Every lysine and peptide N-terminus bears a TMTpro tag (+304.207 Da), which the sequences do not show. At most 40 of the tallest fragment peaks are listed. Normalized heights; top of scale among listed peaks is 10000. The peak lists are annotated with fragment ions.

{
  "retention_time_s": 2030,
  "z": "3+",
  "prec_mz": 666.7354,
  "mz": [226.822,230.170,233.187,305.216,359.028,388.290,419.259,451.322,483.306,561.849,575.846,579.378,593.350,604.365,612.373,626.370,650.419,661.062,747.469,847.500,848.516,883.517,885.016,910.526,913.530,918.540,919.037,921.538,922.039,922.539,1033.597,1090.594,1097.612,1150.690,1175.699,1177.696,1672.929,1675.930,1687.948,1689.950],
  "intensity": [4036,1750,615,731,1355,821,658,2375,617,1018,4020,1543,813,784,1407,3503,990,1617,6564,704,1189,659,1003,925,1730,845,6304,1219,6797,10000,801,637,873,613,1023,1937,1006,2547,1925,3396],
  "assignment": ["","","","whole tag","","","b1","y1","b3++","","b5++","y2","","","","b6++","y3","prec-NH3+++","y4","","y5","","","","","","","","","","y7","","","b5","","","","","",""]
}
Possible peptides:
1. NNKGQTPAQK (confident, 99%)
Neutral mass: 1997.184 Da | Residues the ladder does not order: N2-K3, G4-Q5

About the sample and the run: Peptides were generated by digestion with trypsin. Acquisition was done on Orbitrap Fusion Lumos.